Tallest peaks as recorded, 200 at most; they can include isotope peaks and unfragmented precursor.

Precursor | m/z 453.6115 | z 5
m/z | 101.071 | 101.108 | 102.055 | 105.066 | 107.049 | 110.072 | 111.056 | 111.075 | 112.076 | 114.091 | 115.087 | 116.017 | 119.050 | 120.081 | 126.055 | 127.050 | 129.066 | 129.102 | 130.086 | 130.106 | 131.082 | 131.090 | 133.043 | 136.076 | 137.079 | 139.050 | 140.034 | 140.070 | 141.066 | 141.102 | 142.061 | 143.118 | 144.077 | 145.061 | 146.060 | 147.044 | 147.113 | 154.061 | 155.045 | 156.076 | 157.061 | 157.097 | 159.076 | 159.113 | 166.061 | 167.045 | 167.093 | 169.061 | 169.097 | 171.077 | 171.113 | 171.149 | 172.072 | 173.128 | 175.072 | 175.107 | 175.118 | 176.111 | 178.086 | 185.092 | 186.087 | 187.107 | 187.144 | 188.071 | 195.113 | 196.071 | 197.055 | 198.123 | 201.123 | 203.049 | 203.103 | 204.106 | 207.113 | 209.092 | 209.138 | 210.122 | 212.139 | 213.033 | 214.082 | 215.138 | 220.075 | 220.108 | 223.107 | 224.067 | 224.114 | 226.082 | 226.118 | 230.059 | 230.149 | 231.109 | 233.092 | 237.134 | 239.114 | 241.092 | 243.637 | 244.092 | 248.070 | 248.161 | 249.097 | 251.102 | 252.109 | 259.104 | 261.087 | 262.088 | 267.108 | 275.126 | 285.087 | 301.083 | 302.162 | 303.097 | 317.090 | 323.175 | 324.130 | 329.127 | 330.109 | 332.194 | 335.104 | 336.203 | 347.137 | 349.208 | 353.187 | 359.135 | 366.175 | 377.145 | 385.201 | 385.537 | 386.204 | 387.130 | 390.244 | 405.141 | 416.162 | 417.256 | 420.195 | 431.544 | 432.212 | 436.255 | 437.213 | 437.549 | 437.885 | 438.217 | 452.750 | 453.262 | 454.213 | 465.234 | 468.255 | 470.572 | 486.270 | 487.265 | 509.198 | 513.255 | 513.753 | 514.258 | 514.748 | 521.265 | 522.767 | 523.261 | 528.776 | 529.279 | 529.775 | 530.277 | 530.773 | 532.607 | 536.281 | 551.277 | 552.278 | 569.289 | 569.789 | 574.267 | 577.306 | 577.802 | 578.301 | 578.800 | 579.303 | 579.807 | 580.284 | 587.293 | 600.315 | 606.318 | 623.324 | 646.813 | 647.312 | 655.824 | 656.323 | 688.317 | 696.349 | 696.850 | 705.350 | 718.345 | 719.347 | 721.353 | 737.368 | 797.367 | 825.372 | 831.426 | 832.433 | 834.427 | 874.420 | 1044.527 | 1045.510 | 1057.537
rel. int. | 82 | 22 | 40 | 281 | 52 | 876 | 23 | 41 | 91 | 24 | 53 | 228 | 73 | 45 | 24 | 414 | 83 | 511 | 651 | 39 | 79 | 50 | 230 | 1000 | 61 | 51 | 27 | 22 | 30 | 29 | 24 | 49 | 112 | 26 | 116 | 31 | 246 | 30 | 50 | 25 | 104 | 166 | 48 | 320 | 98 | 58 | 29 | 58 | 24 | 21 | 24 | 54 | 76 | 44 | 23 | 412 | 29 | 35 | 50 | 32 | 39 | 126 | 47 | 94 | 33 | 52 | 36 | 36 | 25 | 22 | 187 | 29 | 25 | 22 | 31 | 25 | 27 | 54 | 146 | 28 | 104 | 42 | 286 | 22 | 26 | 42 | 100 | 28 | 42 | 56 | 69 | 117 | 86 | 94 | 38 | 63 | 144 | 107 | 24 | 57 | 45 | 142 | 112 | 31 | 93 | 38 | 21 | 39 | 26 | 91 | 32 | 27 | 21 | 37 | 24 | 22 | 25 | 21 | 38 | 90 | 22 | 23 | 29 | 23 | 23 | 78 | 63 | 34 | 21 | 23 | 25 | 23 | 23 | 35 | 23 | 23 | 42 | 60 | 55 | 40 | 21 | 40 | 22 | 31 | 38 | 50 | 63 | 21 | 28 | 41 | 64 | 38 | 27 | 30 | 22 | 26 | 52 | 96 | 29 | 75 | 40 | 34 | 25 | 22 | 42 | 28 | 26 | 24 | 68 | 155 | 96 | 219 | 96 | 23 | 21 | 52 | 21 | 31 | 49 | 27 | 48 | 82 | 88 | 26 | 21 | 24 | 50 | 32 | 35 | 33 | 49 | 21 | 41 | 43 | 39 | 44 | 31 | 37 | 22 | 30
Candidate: [+57.0215]-NSYSC[+57.0215]SVVHEGLHNHHTTK
Match probability: 85%
Calculated monoisotopic mass: 2263.0189 Da | Explained intensity: 42% | Stretches of unproven order: Y3-S4, S6-V7, G11-L12
What each peak is: 101.108 = Imm-K, 102.055 = Imm-E, 110.072 = Imm-H, 111.075 = Imm-H iso1, 129.102 = y1-H2O, 130.086 = y1-NH3, 130.106 = y1-H2O iso1, 131.090 = y1-NH3 iso1, 133.043 = Imm-C(cam), 136.076 = Imm-Y, 137.079 = Imm-Y iso1, 144.077 = a1, 147.113 = y1, 172.072 = b1, 175.107 = y3^2+, 230.149 = y2-H2O, 231.109 = a2, 241.092 = b2-H2O, 243.637 = y4^2+, 248.161 = y2, 259.104 = b2, 317.090 = internal SC[+57.0215]S-H2O, 324.130 = internal HEG, 329.127 = internal C[+57.0215]SV-H2O, 335.104 = internal SC[+57.0215]S, 336.203 = internal VVH, 347.137 = internal C[+57.0215]SV, 349.208 = y3, 366.175 = internal VHE, 405.141 = b3-NH3, 437.213 = internal HEGL, 437.549 = y11^3+, 437.885 = y11^3+ iso1, 438.217 = y11^3+ iso2, 468.255 = y4-H2O, 470.572 = y12^3+, 486.270 = y4, 509.198 = b4, 522.767 = y9^2+, 532.607 = y14^3+, 587.293 = y10^2+, 623.324 = y5, 646.813 = y11-H2O^2+, 647.312 = y11-NH3^2+, 655.824 = y11^2+, 656.323 = y11^2+ iso1, 696.349 = y12-H2O^2+, 696.850 = y12-H2O^2+ iso1, 705.350 = y12^2+, 737.368 = y6, 874.420 = y7, 1044.527 = y9

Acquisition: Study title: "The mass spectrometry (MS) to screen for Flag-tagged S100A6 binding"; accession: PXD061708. Sample origin: Homo sapiens. HEK-293T lysates (NP-40 buffer) immunoprecipitated with anti-Flag and protein A/G magnetic beads; eluate run on 15% SDS-PAGE, Coomassie-stained band excised, in-gel digested, LC-MS/MS on Q Exactive. Proteolysis: trypsin. Note that the data were acquired on Q Exactive with HCD fragmentation.